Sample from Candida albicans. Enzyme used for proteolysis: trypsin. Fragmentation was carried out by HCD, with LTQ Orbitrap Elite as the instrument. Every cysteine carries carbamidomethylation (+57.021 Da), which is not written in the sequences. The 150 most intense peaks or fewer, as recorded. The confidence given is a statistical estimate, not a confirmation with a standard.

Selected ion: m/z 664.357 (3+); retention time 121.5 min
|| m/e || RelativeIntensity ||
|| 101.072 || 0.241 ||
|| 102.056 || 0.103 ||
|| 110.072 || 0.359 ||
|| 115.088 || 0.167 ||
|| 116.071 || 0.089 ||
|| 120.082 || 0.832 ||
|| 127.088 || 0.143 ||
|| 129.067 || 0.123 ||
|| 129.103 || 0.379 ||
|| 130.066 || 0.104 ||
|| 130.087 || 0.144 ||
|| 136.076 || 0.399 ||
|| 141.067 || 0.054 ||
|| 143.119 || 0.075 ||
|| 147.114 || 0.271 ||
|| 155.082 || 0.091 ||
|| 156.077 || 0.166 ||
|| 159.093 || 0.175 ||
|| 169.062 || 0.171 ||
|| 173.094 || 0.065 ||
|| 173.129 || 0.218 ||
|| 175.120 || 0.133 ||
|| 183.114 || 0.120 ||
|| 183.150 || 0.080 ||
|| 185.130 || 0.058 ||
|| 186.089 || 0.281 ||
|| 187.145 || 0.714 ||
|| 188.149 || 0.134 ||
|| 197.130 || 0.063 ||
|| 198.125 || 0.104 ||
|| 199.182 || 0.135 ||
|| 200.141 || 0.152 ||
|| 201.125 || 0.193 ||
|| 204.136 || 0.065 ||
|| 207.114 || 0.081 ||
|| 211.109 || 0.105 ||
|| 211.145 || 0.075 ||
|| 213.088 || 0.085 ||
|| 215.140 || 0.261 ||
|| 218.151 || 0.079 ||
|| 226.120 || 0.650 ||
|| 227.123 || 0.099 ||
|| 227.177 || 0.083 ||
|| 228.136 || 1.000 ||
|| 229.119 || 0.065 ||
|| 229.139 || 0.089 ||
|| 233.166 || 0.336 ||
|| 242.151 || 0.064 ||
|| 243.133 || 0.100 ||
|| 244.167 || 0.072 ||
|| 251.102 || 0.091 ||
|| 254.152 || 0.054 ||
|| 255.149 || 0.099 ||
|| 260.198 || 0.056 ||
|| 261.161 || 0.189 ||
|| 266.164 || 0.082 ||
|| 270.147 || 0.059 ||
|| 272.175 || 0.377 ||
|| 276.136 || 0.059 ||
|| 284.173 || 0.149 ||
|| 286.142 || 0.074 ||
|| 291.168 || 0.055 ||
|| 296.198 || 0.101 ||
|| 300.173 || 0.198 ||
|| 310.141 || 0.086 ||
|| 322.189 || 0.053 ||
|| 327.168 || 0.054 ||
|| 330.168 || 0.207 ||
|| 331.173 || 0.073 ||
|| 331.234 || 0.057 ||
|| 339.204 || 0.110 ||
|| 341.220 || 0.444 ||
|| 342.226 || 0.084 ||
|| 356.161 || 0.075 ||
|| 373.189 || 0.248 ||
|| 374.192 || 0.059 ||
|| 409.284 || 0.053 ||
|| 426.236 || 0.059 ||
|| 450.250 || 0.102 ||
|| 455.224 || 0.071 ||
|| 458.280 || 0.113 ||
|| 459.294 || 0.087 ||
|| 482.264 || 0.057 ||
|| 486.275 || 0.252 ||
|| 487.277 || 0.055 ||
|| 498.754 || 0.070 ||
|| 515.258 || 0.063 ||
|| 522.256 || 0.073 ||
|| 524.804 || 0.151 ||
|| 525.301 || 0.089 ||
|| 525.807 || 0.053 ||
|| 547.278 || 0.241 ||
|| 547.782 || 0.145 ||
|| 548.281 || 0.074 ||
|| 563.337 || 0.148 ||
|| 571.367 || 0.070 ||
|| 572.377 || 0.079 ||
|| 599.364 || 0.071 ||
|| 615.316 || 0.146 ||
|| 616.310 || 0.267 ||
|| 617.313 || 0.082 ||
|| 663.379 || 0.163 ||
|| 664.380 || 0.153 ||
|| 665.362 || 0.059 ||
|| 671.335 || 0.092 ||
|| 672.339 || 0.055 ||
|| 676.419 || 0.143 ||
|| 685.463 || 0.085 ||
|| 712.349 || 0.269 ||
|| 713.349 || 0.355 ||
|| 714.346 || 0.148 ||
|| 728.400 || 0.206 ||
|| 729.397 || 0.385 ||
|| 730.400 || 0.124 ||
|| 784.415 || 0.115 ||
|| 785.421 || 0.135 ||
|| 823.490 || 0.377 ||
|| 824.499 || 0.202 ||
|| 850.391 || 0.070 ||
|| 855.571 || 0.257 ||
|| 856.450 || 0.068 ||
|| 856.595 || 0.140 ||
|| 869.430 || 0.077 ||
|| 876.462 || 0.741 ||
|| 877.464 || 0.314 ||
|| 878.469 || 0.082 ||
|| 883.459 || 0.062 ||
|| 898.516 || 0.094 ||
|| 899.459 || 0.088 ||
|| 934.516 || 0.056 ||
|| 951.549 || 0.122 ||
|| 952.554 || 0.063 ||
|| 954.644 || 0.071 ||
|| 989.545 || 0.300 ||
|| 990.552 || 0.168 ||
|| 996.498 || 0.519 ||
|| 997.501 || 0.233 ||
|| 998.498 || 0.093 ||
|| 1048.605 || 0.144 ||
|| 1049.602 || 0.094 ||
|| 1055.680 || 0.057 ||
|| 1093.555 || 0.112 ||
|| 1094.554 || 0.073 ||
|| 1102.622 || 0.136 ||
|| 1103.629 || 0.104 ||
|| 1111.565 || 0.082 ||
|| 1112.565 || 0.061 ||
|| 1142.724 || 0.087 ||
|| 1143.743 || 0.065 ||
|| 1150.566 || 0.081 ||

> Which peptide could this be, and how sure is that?
LPQFIELGPPDLCNIHK - 0.99

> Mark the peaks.
immonium Q at 101.072 | immonium E at 102.056 | immonium H at 110.072 | immonium F at 120.082 | y(1)-H2O at 129.103 | y(1)-NH3 at 130.087 | y(1) at 147.114 | a(2) at 183.150 | b(2) at 211.145 | y(2)-H2O at 266.164 | y(2) at 284.173 | internal PPD at 310.141 | b(3) at 339.204 | internal PQF at 373.189 | internal PQF iso1 at 374.192 | a(4) at 458.280 | b(4) at 486.275 | b(4) iso1 at 487.277 | y(8) 2+ at 498.754 | y(9) 2+ at 547.278 | y(9) 2+ iso1 at 547.782 | y(9) 2+ iso2 at 548.281 | a(5) at 571.367 | b(5) at 599.364 | internal PQFIE at 615.316 | y(5) at 671.335 | y(5) iso1 at 672.339 | b(6) at 728.400 | y(6) at 784.415 | b(8) at 898.516 | y(8) at 996.498 | y(8) iso1 at 997.501 | y(8) iso2 at 998.498 | y(9) at 1093.555 | y(9) iso1 at 1094.554 | y(10) at 1150.566

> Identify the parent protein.
Exomer complex subunit (BUD7, Q59N76), residues 28 to 44.

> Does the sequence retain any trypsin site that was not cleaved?
None present.